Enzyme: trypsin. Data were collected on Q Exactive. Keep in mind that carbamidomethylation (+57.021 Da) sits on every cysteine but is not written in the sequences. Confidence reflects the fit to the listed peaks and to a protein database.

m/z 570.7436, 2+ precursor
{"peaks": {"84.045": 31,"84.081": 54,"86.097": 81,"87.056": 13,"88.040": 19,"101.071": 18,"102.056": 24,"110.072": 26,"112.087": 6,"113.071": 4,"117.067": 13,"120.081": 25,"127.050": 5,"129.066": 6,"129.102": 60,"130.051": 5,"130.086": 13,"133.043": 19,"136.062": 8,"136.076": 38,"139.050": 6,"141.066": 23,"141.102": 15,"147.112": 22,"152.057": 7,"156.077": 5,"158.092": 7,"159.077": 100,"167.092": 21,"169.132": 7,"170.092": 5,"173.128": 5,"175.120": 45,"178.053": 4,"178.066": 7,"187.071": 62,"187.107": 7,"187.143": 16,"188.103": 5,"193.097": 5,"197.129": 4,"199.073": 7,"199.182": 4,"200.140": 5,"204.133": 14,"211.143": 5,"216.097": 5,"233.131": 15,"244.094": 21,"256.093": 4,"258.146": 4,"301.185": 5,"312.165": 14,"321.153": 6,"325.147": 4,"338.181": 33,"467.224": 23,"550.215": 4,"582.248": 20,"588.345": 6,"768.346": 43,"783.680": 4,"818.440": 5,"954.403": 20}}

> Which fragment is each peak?
159.077 → a2
187.071 → b2
175.120 → y1
768.346 → y6
136.076 → Y immonium
338.181 → y2
84.045 → E-H2O immonium
102.056 → E immonium
467.224 → y3
244.094 → b3
582.248 → y4
954.403 → y8
88.040 → a1
158.092 → y1-NH3
112.087 → R-NH3 immonium
321.153 → y2-NH3
216.097 → a3

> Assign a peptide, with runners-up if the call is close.
DAGESVDEYR (confidence 0.99)

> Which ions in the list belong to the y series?
y1, y2, y3, y4, y6 and y8.

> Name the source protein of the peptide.
Retrotransposon hot spot (RHS) protein, putative (3B10.235, Q584M5), residues 565 to 574 (not unique: other genes encoding it, 1).

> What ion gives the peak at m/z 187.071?
At m/z 187.071 the ion is b2, which denotes the first 2 residues (DA), charge 1+.

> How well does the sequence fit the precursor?
The m/z calculates to 570.7438, so the error is -0.4 ppm.